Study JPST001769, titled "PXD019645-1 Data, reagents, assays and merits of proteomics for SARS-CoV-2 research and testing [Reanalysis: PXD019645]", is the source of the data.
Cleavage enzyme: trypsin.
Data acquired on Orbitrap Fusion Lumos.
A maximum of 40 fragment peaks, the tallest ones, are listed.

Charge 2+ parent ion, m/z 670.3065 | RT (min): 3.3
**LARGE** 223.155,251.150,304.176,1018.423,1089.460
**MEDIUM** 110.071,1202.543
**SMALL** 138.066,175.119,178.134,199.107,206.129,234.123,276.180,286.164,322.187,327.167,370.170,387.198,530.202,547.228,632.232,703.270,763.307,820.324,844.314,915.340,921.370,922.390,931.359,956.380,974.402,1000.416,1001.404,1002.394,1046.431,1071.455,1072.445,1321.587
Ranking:
#1 HLAPTGSEC[Carbamidomethyl]PDR, probability 0.99
Bonds covered: 9 of 11 | Order taken from the database: S7-E8, P10-D11
Peaks accounted for: 1089.46 (y10); 1018.42 (y9); 251.15 (b2); 223.16 (a2); 304.18 (b3-H2O); 110.07 (Imm-H); 1202.54 (y11); 322.19 (b3); 175.12 (y1); 547.23 (y4); 820.32 (y7); 921.37 (y8); 1071.46 (y10-H2O); 1001.40 (y9-NH3); 370.17 (y3-NH3); 1000.42 (y9-H2O); 387.20 (y3); 763.31 (y6); 632.23 (int(PTGSEC[Carbamidomethyl])); 530.20 (y4-NH3); 327.17 (int(APTG)); 199.11 (int(PT))